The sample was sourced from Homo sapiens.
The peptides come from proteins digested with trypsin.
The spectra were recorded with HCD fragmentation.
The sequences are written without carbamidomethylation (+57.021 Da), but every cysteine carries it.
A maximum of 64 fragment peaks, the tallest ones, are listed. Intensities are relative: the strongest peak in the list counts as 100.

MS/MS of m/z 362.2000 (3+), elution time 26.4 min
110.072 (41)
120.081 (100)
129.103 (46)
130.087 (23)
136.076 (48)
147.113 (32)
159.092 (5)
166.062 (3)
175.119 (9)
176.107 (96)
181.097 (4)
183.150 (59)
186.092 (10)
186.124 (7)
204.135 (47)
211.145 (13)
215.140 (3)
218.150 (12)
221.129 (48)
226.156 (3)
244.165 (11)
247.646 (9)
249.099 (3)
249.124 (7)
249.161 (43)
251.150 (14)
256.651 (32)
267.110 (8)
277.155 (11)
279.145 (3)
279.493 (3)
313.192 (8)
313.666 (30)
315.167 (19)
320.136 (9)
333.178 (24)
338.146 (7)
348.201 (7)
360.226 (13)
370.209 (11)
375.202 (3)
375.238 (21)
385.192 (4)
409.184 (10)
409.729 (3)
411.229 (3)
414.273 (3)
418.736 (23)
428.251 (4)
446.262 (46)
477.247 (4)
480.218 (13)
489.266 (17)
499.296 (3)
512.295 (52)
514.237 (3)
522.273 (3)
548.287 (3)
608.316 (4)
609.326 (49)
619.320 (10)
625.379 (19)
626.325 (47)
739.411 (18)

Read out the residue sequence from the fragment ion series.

The precursor ion at m/z 362.2000 carries charge 3+, so its neutral mass is 1083.578 Da.

Reading the y ions from the C-terminus, with water plus a proton (19.018) as the start:
y1 147.113: +128.095 = K
y2 218.150: +71.037 = A
y4 360.226: +142.076 = tentatively A + A
y5 489.266: +129.040 = E
y6 626.325: +137.059 = H
y7 739.411: +113.086 = L/I
Gap from the last y ion to MH+: 345.17 = residues left unassigned

Together the steps give <345.17>LHE<142.076>AK, with each open stretch written as its mass. Mass does not tell L from I, so L stands for either.

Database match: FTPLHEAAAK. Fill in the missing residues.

345.17 Da is FTP, whose residues add up to 345.169.
142.076 Da is AA, whose residues add up to 142.074.
Peptide mass: 1083.571 Da (calculated).

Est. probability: 0.99
Fragment ions: 120.08 immonium F | 221.13 a_2 | 626.33 y_6 | 129.10 y_1-H2O | 110.07 immonium H | 147.11 y_1 | 313.67 y_6^2+ | 418.74 y_8^2+ | 130.09 y_1-NH3 | 739.41 y_7 | 489.27 y_5 | 360.23 y_4 | 218.15 y_2 | 370.21 y_7^2+ | 619.32 PLHEAA internal | 409.18 HEAA internal | 320.14 HEA-H2O internal | 249.12 b_2 | 338.15 HEA internal | 348.20 PLH internal | 608.32 y_6-H2O | 477.25 PLHE internal | 548.29 PLHEA internal | 279.49 y_8^3+ | 409.73 y_8-H2O^2+